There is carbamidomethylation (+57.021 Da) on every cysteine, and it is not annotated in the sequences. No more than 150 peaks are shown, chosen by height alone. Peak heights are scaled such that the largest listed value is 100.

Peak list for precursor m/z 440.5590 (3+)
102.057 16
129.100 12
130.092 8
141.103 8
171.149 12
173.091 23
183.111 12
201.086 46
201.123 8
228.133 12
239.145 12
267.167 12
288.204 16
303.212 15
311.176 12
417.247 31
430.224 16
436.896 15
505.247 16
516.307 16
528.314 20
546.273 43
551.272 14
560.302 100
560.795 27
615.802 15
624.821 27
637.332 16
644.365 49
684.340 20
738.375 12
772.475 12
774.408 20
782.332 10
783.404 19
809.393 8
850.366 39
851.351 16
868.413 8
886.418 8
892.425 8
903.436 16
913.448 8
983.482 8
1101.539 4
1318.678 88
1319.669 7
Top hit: AEAEM[Oxidation]KGAVELR
Conf.: very high
Alternative assignments: -
PTMs: oxidation on M5 | Calculated mass: 1318.6551 Da | Precursor error: +0.1 ppm | Explained intensity: 42% | Bonds covered: 7 of 11 | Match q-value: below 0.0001 | Observed mass: 1318.655 Da | Order not shown by the fragments: A3-M5, G7-A8, L11-R12
Peak assignments: 288.204 y2+ +LR, 417.247 y3+ +E, 516.307 y4+ +V, 644.365 y6+ +GA, 772.475 y7+ +K, 560.302 y10++ +AEM[Oxidation], 624.821 y11++ +E, 201.086 b2+ +AE, 903.436 b9+, 615.802 y11-H2O++, 886.418 b9-NH3+, 173.091 a2+, 1319.669 precursor+, 228.133 int(GAV), 102.057 Imm-E

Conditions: The analysed material came from Sus scrofa domesticus. The sample: material: spermatozoa. For digestion, trypsin was used. Mass spectrometer: TripleTOF 5600.